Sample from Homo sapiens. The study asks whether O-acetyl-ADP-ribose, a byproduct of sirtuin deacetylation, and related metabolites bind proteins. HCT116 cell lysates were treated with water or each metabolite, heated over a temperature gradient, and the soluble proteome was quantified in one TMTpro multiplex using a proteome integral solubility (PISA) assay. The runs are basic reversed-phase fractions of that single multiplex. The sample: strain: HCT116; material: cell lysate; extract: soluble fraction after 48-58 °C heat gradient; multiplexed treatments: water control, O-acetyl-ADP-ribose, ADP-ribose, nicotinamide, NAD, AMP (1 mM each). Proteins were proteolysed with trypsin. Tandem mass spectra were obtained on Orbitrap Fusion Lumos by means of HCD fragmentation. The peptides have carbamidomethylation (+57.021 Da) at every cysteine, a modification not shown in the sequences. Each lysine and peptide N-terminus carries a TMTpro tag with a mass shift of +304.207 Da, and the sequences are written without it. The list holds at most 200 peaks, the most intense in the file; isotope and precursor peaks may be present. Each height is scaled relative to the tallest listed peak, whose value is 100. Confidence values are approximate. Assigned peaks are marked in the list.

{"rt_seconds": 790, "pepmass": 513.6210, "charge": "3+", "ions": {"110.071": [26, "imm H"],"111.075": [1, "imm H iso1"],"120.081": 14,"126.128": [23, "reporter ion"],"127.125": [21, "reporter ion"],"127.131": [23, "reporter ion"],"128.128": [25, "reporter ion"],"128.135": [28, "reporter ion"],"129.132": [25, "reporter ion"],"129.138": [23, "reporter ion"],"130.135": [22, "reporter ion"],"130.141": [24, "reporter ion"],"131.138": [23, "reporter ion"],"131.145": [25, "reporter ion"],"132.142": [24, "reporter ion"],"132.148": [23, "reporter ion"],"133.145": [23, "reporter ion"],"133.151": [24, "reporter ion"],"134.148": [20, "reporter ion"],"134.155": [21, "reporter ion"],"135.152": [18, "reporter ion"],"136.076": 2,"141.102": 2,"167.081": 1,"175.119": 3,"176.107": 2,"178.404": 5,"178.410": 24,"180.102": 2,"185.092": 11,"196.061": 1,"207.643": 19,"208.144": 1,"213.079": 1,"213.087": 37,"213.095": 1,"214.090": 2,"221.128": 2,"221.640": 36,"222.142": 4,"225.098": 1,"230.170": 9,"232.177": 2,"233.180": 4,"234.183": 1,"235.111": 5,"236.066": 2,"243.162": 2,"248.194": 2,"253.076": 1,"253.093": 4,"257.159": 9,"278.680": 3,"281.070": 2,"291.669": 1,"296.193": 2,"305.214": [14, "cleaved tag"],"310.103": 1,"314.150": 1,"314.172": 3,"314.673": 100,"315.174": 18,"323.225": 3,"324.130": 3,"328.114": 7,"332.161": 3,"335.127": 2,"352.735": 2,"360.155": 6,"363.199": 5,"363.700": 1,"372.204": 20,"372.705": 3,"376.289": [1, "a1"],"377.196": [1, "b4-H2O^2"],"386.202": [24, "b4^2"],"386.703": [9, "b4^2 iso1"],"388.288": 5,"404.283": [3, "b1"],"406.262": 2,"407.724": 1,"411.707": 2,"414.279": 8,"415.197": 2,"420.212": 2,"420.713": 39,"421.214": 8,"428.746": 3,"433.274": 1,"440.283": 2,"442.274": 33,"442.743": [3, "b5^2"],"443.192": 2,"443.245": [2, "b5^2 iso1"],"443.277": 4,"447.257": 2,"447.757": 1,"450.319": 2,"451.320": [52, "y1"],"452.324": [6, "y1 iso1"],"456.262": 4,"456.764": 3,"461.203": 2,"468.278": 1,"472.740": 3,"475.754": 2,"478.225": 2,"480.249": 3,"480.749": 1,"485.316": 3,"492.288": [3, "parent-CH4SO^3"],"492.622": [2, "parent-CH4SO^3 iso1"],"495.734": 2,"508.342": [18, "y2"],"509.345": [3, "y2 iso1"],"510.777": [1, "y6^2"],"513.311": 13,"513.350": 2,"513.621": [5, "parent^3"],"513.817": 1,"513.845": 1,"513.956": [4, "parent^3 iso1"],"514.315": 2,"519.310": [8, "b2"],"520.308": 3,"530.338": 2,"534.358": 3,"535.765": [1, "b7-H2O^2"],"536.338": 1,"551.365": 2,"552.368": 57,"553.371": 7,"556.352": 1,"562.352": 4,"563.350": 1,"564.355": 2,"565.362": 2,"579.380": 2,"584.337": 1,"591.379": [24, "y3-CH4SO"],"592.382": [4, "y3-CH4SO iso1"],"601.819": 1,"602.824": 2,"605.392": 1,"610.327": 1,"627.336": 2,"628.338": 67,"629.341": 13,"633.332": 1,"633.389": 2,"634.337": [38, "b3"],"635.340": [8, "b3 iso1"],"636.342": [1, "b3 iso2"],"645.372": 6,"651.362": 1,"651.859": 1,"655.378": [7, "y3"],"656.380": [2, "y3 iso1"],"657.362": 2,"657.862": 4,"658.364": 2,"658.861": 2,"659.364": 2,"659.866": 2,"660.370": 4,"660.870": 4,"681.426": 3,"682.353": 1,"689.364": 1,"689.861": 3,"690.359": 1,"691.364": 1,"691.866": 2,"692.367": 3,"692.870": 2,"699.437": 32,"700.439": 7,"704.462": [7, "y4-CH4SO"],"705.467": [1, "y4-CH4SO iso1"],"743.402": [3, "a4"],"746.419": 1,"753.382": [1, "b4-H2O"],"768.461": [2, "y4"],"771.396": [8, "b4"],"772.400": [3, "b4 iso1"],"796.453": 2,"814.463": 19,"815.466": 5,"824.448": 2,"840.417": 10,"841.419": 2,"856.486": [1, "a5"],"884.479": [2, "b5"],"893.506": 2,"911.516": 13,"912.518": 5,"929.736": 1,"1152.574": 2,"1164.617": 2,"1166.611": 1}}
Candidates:
1. VDDHLM[+15.9949]GK [0.99]
Modifications: oxidation on M6; Mass error: -0.5 ppm; Backbone bonds with an ion: 7 of 7; Species: Homo sapiens; Precursor neutral mass: 1537.841 Da; Order taken from the database: none